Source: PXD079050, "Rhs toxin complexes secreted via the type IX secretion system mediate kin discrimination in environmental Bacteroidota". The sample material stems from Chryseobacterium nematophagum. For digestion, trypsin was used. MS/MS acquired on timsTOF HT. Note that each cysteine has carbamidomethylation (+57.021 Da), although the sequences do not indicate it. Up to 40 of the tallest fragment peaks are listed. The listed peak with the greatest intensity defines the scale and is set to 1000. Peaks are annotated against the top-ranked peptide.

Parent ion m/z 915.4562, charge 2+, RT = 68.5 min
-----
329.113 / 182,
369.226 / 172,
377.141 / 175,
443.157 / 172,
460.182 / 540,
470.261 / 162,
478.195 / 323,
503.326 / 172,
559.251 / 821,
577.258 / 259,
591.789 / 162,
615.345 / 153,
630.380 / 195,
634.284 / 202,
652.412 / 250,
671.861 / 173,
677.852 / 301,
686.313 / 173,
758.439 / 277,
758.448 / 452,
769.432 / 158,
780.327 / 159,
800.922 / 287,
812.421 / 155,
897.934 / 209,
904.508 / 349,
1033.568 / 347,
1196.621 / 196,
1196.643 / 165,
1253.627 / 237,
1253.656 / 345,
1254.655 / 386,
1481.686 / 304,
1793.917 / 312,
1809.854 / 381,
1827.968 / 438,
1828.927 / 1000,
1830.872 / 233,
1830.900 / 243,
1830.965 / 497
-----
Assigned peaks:
  377.14 b3
  460.18 b4-H2O
  478.20 b4
  559.25 b5-H2O
  577.26 b5
  630.38 y5
  634.28 b6
  758.44 y7
  780.33 b7-NH3
  800.92 y14(2+)
  1033.57 y9
  1196.62 y10
  1253.66 y11
  1254.66 y11 isotope
Peptide: DNFTVGYQFGAQLEIK (prob. 0.99)
Explained intensity: 38%
Backbone bonds with an ion: 8 of 15
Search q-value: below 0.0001
Observed mass: 1828.898 Da